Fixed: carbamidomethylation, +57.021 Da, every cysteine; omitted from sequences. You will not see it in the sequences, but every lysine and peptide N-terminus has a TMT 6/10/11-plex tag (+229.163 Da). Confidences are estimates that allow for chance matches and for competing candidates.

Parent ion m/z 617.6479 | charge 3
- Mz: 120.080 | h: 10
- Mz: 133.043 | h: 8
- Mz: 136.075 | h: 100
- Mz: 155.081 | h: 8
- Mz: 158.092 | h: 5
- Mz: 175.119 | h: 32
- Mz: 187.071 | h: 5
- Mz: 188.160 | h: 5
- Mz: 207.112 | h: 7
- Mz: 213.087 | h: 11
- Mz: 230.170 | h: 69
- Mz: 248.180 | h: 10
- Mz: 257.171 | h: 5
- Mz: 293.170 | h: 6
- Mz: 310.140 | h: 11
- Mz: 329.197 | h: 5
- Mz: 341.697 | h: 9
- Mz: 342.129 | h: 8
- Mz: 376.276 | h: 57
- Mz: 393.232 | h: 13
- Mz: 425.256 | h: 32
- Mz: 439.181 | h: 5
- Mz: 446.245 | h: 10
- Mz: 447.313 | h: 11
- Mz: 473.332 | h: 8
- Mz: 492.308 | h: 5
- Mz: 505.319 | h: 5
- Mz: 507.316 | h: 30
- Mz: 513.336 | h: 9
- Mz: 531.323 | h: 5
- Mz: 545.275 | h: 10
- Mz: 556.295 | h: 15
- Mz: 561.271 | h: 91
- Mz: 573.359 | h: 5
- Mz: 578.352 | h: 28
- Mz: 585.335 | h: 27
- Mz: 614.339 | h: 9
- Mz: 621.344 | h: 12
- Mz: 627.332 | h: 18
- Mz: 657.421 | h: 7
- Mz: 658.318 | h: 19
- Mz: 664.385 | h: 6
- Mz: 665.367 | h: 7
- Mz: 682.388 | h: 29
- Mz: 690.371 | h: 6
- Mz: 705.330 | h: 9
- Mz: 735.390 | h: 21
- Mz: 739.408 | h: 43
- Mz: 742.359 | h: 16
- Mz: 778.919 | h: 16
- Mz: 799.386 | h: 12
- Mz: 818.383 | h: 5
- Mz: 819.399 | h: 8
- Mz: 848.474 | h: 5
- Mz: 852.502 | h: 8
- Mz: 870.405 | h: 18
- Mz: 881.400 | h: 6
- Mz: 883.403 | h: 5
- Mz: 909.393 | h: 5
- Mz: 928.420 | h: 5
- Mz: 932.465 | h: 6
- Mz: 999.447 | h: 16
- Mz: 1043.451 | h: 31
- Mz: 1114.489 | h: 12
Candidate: SEDPPDELGPPLAER
Chance of being right: 0.99
Other contenders: none
Monoisotopic mass: 1849.9261 Da
Explained intensity: 39%
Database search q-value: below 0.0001
Source protein: GrpE protein homolog 2, mitochondrial (GRPEL2, Q8TAA5)
Residues: 46-60
Taxon: Homo sapiens
Order not shown by the fragments: S1-E2, P5-D6, P11-E14
Fragment annotation:
158.092	y1-NH3+
175.119	y1+
230.170	intact tag
293.170	y5++
310.140	int(DPP)
341.697	y6++
342.129	int(EDP)
439.181	int(EDPP)
446.245	b2+
561.271	b3+
585.335	y5+
658.318	b4+
665.367	y6-NH3+
682.388	y6+
739.408	y7+
870.405	b6+
999.447	b7+

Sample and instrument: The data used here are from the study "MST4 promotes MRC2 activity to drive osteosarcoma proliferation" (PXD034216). Origin (species): Homo sapiens. Sample conditions: strain: SaOS-2; material: osteosarcoma cells; tmt mix: MST4 overexpression and empty vector control, three replicates each. Digested with trypsin. The mass spectrometer used was Orbitrap Fusion, with HCD as the fragmentation method.